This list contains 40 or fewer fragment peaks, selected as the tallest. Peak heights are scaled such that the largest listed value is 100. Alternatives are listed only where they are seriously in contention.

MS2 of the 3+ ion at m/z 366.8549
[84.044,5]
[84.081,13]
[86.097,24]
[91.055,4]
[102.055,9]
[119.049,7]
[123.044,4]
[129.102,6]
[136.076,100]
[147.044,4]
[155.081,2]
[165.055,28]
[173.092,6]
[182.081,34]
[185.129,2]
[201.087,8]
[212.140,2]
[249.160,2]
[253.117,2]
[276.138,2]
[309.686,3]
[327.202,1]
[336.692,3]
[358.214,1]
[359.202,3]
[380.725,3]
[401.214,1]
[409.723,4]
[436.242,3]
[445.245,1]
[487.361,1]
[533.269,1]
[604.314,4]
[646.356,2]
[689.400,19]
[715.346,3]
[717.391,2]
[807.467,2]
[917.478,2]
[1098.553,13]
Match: KM[Oxidation]KEIAEAY
Certainty: 90%
Could also be: none in contention
Modified residues: oxidation on M2; Formula: C48H79N11O16S; Mass error: +0.2 ppm; Matched intensity: 74%; Cleavages seen: 6 of 8; Neutral mass: 1097.543 Da
Peak identities: 84.044 = imm. E-H2O | 84.081 = imm. K-NH3 | 86.097 = imm. L/I | 102.055 = imm. E | 136.076 = imm. Y | 173.092 = int(AE-CO) | 182.081 = y1 | 185.129 = int(IA) | 201.087 = int(AE) | 212.140 = b2-CH4SO | 253.117 = y2 | 276.138 = b2 | 359.202 = b6(2+) | 533.269 = b4 | 646.356 = b5 | 689.400 = a6 | 717.391 = b6 | 917.478 = b8 | 1098.553 = precursor

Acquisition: Biological source: Homo sapiens. The study maps the MHC class I immunopeptidome of human melanoma to identify tumor antigens for immunotherapy. HLA class I-bound peptides were immunopurified and sequenced by LC-MS/MS, and the peptides were identified against sample-specific databases built from RNA-sequencing. The deposited runs come from several melanoma samples (cell lines or tumor tissues), each injected once or twice, with no treatment groups. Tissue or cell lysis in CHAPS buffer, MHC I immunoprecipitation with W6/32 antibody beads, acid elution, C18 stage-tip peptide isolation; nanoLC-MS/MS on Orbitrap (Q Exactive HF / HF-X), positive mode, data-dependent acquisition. Sample conditions: extract: MHC class I immunoprecipitated peptides. No protease digestion was performed before the peptides were measured.